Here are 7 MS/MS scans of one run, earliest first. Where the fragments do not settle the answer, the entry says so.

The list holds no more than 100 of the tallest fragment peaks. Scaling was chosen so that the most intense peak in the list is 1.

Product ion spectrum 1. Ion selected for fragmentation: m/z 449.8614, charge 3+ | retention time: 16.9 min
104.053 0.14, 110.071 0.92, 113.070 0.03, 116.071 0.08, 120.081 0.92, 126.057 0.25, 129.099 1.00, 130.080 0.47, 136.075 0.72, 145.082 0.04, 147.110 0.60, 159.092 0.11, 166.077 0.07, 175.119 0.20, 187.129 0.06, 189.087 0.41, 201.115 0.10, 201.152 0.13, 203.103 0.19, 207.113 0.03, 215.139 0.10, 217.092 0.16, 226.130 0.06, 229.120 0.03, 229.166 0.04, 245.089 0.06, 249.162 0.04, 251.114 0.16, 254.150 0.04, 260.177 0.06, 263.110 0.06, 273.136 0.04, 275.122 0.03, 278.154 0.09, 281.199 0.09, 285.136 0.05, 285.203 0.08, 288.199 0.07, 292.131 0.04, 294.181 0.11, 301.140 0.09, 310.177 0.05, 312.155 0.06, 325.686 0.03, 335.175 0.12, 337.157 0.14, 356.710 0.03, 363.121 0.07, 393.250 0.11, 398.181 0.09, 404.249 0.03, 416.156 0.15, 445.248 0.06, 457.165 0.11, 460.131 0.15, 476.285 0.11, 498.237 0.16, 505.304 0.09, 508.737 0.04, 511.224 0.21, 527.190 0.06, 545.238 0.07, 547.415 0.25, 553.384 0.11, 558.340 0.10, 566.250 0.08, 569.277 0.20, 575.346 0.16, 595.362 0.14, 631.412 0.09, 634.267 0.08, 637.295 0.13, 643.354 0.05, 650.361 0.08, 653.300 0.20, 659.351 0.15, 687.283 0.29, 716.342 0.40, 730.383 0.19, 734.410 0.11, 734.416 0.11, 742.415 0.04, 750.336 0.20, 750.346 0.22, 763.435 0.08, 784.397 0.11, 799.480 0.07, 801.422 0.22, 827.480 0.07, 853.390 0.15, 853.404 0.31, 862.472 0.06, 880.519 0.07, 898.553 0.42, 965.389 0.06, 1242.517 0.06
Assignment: SEDYHFAYGMK
Confidence: very high, 99%
Precursor error: +1.7 ppm
Peak assignments: {"104.053": "M immonium", "110.071": "H immonium", "120.081": "F immonium", "136.075": "Y immonium", "147.110": "y1", "189.087": "a2", "278.154": "y2", "285.136": "y5++", "292.131": "int. AYG", "335.175": "y3", "416.156": "int. DYH", "498.237": "y4", "508.737": "y8++", "566.250": "y9++", "569.277": "y5", "716.342": "y6", "853.404": "y7", "1242.517": "y10-H2O"}

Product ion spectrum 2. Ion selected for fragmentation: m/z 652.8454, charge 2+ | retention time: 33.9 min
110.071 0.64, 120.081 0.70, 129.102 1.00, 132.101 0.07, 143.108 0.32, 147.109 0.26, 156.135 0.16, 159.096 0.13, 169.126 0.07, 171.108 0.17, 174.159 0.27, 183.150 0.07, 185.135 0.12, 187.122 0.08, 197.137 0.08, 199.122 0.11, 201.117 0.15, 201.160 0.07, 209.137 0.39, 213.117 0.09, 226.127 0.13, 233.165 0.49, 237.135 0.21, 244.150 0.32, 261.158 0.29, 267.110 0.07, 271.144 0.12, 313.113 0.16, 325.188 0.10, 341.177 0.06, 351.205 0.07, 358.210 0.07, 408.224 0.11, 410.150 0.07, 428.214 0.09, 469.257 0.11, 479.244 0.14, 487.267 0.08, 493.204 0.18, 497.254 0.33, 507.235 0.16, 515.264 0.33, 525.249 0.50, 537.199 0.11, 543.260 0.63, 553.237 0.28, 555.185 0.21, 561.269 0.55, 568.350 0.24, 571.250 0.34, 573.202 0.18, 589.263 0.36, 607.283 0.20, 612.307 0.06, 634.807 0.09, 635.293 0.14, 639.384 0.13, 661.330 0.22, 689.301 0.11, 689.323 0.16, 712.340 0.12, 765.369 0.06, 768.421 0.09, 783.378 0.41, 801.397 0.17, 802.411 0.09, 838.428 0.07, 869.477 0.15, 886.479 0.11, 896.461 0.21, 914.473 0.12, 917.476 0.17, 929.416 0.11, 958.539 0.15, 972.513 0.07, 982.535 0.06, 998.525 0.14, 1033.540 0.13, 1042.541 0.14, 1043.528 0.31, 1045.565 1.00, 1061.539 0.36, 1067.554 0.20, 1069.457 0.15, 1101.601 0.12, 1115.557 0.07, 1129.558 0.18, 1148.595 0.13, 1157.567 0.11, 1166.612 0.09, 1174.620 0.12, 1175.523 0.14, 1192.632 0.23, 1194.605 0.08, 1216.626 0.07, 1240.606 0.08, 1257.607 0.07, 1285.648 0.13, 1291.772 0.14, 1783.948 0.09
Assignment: HVEQAFALFNK selected as M+1
Confidence: high, 85%
Peak assignments: {"110.071": "H immonium", "120.081": "F immonium", "129.102": "y1-H2O", "209.137": "a2", "237.135": "b2", "261.158": "y2", "408.224": "y3", "428.214": "int. VEQA", "712.340": "b6", "765.369": "b7-H2O", "783.378": "b7", "896.461": "b8", "1043.528": "b9", "1067.554": "y9", "1148.595": "y10-H2O", "1157.567": "b10", "1166.612": "y10"}

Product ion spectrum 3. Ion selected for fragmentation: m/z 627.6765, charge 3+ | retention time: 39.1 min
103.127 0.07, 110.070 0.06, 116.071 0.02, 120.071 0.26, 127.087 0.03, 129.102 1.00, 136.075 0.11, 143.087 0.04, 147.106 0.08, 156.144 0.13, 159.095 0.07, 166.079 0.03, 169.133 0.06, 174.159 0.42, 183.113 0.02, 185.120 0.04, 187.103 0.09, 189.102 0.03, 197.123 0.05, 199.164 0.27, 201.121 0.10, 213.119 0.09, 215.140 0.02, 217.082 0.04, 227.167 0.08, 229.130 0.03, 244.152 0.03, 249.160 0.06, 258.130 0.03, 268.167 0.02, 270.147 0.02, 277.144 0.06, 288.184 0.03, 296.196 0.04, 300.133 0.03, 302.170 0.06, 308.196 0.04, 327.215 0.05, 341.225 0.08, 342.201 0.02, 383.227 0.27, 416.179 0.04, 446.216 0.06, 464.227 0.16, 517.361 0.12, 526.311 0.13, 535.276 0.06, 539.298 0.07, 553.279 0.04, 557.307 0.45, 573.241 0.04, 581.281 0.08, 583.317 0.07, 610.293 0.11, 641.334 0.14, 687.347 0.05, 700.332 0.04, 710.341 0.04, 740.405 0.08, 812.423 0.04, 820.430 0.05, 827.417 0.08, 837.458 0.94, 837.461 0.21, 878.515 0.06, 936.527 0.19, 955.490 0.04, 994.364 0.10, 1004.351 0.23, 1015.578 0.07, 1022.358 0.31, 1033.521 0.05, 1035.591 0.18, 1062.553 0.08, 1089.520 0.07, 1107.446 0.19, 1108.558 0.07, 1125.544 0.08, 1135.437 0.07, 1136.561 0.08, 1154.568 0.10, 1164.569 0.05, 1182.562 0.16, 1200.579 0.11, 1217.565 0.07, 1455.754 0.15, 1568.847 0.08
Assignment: LLDTDTSVVVPVDTHIR selected as M+1
Confidence: very high, 99%
Peak assignments: {"110.070": "H immonium", "296.196": "int. VVP", "342.201": "b3", "526.311": "y4", "641.334": "y5", "740.405": "y6", "820.430": "y7-NH3", "827.417": "y15++", "837.458": "y7", "936.527": "y8", "1035.591": "y9", "1455.754": "b14"}

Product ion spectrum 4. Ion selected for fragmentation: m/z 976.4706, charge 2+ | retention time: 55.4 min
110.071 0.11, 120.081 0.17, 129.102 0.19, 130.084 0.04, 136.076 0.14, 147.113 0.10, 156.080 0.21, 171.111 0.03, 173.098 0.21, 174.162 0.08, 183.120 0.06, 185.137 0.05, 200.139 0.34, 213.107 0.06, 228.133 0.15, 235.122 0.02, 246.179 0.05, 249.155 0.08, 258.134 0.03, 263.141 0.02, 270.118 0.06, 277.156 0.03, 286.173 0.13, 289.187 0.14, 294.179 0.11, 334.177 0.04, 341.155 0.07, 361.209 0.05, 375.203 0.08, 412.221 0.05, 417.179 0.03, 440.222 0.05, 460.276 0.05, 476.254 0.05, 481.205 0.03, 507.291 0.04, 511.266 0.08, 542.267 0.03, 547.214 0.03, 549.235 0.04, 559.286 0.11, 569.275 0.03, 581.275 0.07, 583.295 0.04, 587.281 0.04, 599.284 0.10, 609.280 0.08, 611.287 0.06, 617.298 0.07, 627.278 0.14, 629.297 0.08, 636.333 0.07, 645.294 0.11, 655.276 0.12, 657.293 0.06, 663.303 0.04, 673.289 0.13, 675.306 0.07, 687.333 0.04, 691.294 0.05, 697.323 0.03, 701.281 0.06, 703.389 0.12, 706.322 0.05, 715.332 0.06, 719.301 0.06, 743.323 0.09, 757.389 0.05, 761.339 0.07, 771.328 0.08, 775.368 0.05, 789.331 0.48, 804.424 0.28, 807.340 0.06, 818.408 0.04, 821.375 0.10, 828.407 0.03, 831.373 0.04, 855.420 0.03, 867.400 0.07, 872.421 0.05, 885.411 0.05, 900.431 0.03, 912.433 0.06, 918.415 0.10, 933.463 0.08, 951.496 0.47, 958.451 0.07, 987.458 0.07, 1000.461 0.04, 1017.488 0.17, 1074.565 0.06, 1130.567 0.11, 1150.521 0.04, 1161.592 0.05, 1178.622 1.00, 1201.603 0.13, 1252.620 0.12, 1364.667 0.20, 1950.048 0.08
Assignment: FGPDGIYAIVDEGGNAVEK selected as M+1
Confidence: high, 90%
Peak assignments: {"120.081": "F immonium", "129.102": "y1-H2O", "130.084": "y1-NH3", "136.076": "Y immonium", "147.113": "y1", "417.179": "b4", "559.286": "a6", "569.275": "b6-H2O", "587.281": "b6", "821.375": "b8", "918.415": "y9", "1000.461": "y10-NH3", "1017.488": "y10", "1130.567": "y11", "1201.603": "y12", "1364.667": "y13"}

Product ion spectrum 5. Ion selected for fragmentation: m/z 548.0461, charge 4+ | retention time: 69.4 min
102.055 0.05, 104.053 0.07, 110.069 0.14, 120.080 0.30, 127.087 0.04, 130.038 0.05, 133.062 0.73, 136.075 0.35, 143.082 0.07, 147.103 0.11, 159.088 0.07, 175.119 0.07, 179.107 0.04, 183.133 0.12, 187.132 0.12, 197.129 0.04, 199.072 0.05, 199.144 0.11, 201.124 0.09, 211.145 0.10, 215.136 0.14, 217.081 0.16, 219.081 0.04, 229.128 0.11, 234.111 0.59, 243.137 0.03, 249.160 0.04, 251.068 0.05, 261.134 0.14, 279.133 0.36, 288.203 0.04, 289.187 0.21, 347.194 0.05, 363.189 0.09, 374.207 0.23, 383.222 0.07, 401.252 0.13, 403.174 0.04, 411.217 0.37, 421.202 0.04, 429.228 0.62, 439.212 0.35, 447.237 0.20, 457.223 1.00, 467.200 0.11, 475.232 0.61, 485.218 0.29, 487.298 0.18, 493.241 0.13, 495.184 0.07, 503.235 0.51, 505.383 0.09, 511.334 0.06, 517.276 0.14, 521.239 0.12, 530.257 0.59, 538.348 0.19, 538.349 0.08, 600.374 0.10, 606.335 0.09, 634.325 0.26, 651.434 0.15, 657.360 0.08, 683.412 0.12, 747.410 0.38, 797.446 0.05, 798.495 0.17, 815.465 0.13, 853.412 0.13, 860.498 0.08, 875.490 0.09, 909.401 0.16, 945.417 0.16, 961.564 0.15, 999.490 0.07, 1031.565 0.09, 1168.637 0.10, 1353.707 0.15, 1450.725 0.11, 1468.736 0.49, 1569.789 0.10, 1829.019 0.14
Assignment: LDMSIDRDPALYFIHILR selected as M+1
Confidence: moderate, 80%
Peak assignments: {"104.053": "M immonium", "110.069": "H immonium", "120.080": "F immonium", "136.075": "Y immonium", "175.119": "y1", "201.124": "a2", "288.203": "y2", "538.348": "y4", "634.325": "b16+++", "651.434": "y5", "798.495": "y6", "961.564": "y7", "1829.019": "y15"}

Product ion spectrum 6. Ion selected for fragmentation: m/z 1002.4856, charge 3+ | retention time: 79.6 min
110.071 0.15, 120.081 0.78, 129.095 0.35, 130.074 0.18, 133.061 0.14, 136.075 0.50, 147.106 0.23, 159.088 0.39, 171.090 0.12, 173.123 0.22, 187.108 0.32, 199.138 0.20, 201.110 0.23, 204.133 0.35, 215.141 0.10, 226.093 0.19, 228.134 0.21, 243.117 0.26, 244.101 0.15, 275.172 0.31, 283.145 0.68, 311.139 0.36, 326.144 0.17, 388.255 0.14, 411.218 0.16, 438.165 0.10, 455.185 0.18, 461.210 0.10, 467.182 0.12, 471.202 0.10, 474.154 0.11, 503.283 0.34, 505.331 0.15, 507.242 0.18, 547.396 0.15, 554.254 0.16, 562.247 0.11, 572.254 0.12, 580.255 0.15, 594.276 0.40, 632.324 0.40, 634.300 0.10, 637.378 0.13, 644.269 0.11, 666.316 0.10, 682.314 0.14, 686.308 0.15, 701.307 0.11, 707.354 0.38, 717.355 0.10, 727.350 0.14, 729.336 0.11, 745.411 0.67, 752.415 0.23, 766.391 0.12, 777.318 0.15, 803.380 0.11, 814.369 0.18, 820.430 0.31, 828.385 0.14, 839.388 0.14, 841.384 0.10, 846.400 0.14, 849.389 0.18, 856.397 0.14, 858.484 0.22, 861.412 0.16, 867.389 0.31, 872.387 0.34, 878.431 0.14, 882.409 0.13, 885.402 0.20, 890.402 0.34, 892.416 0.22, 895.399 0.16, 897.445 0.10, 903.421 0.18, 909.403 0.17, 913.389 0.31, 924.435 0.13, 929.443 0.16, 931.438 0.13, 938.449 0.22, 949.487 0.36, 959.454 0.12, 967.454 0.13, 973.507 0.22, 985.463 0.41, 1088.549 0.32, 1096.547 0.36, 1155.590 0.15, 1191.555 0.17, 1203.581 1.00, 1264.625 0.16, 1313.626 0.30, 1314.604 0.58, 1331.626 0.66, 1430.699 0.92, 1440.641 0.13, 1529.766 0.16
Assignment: FYTSYDLIENQTVVQDDDILEDLAGK selected as M+1
Confidence: high, 95%
Peak assignments: {"120.081": "F immonium", "136.075": "Y immonium", "187.108": "y2-NH3", "204.133": "y2", "228.134": "int. VQ", "275.172": "y3", "283.145": "a2", "311.139": "b2", "388.255": "y4", "503.283": "y5", "632.324": "y6", "644.269": "b5-H2O", "666.316": "y12++", "707.354": "y13-NH3++", "745.411": "y7", "777.318": "b6", "858.484": "y8", "872.387": "b7-H2O", "890.402": "b7", "973.507": "y9", "985.463": "b8-H2O", "1088.549": "y10", "1203.581": "y11", "1313.626": "y12-H2O", "1314.604": "y12-NH3", "1331.626": "y12", "1430.699": "y13", "1529.766": "y14"}

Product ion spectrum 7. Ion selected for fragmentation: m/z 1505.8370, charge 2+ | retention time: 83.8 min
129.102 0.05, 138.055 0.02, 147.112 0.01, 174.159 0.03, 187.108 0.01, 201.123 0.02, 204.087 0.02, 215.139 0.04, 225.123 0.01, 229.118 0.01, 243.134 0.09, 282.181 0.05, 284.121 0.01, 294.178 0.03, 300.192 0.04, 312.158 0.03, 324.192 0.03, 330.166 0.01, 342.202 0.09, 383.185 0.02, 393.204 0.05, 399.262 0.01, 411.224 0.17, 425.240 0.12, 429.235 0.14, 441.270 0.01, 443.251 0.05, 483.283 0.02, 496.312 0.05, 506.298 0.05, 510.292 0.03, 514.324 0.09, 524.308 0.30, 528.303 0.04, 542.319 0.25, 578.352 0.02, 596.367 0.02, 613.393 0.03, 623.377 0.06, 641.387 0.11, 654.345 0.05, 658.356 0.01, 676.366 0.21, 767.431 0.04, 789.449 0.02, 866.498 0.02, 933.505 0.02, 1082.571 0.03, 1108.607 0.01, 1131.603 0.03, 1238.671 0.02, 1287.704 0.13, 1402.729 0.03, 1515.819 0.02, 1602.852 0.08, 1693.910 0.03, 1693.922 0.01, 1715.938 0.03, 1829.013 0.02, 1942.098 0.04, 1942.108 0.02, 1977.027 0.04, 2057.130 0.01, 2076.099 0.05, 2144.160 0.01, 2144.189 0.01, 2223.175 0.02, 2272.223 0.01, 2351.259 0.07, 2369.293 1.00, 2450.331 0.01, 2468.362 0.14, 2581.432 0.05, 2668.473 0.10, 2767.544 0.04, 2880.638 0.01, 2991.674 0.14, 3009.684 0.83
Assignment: ELVSLVPGASDLLISLDRPTGSLPGEVFK selected as M+1
Confidence: very high, 99%
Peak assignments: {"129.102": "y1-H2O", "147.112": "y1", "187.108": "int. VS", "201.123": "int. SL", "215.139": "a2", "225.123": "b2-H2O", "229.118": "int. DL", "243.134": "b2", "282.181": "int. LVS-H2O", "294.178": "y2", "300.192": "int. LVS", "324.192": "b3-H2O", "342.202": "b3", "399.262": "int. VSLV", "411.224": "b4-H2O", "429.235": "b4", "514.324": "a5", "524.308": "b5-H2O", "542.319": "b5", "613.393": "a6", "623.377": "b6-H2O", "641.387": "b6", "658.356": "y6-H2O", "676.366": "y6", "789.449": "y7", "866.498": "b9", "933.505": "y9", "1131.603": "y11", "1287.704": "y12", "1402.729": "y13", "1515.819": "y14", "1602.852": "y15", "1715.938": "y16", "1829.013": "y17", "1942.098": "y18", "2057.130": "y19", "2144.160": "y20", "2272.223": "y22", "2351.259": "y23-H2O", "2369.293": "y23", "2450.331": "y24-H2O", "2468.362": "y24", "2581.432": "y25", "2668.473": "y26", "2767.544": "y27", "2880.638": "y28"}

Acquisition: Digested with trypsin.